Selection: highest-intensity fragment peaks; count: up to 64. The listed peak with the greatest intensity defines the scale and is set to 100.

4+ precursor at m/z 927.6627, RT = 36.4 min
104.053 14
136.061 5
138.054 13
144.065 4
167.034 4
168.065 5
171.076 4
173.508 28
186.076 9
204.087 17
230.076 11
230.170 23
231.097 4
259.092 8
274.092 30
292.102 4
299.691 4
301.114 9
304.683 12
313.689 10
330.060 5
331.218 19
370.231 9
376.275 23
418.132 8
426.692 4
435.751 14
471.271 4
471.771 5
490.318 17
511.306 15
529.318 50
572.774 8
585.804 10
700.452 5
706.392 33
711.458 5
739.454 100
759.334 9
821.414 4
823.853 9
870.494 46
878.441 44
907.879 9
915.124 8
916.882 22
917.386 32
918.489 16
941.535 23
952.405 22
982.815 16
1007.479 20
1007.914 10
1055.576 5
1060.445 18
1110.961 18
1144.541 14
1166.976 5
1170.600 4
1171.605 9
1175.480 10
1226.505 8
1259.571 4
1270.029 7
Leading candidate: (tmt)-TPTPLMANDSTETSEAGEEEEDHEGDSENK(tmt) (99%)
PTMs: a TMT 6/10/11-plex tag on the N-terminus and a TMT 6/10/11-plex tag on K30
Monoisotopic mass: 3706.6318 Da
Intensity explained: 71%
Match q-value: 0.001
Protein: Synaptic vesicle membrane protein VAT-1 homolog-like (VAT1L, Q9HCJ6)
Residues: 383-412
Precursor neutral mass: 3706.622 Da
Ions assigned: 739.45 = b5 | 529.32 = b3 | 870.49 = b6 | 878.44 = y6 | 706.39 = y4 | 917.39 = y14 2+ iso1 | 941.54 = b7 | 230.17 = tag ion | 376.28 = y1 | 916.88 = y14 2+ | 952.41 = y15 2+ | 1007.48 = y7 | 331.22 = b1 | 1060.45 = y17 2+ | 1110.96 = y18 2+ | 490.32 = y2 | 511.31 = b3-H2O | 104.05 = imm(M) | 1144.54 = y8 | 230.08 = internal ND | 1007.91 = y16-H2O 2+ | 1175.48 = y19 2+ | 301.11 = internal AND | 759.33 = y11 2+ | 823.85 = y12 2+ | 907.88 = y14-H2O 2+ | 572.77 = y8 2+ | 259.09 = internal EE | 711.46 = a5 | 1055.58 = b8 | 1166.98 = y19-NH3 2+ | 1170.60 = b9 | 231.10 = internal TE | 821.41 = y5 | 1259.57 = y9

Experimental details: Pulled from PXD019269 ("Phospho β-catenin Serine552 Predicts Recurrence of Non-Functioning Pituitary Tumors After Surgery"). The analysed material came from Homo sapiens. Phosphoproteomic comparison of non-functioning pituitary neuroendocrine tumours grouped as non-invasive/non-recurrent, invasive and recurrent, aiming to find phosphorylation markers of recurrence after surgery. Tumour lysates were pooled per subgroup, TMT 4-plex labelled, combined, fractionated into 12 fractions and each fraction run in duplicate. Experimental condition: material: pituitary tumour tissue; clinical group: non-functioning pituitary tumour; extract: TiO2 phosphopeptide enrichment; tmt channels: non-invasive/non-recurrent (126), invasive (127, 129), recurrent (130); fraction: bRPLC fraction 9. The protease here was trypsin. Setup: LTQ Orbitrap, HCD.